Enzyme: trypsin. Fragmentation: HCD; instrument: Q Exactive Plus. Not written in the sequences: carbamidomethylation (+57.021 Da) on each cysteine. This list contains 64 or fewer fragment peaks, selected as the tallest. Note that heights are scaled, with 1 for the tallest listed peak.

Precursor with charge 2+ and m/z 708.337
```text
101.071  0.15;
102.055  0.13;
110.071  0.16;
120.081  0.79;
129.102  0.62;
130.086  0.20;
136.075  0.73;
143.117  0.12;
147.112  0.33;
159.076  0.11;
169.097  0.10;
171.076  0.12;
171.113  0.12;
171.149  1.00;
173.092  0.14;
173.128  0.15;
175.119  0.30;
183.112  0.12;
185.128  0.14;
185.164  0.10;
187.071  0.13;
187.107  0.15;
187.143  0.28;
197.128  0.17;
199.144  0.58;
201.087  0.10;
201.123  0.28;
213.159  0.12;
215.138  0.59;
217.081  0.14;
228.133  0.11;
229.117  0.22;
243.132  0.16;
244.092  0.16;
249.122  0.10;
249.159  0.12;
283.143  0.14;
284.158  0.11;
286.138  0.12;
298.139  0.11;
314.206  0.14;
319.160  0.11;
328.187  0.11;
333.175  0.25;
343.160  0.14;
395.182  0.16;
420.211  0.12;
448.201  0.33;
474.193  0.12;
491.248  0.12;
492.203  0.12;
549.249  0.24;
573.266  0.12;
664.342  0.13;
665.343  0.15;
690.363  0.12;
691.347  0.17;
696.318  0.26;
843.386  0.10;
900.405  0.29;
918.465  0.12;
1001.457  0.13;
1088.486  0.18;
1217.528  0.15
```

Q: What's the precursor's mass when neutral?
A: Applying (m/z − 1.00728) × 2 yields 1414.659 Da.

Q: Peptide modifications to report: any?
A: Modifications to report: none.

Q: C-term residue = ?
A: Lysine (K)

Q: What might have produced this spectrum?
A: VVESTGFFTDGEK (confidence 0.99)

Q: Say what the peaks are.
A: a2 171.149; F immonium 120.081; y1-H2O 129.102; b2 199.144; y4 448.201; y1 147.112; y8 900.405; y6 696.318; y3 333.175; y5 549.249; y1-NH3 130.086; y10 1088.486; y11 1217.528; y9 1001.457; E immonium 102.055; b3 328.187; y7 843.386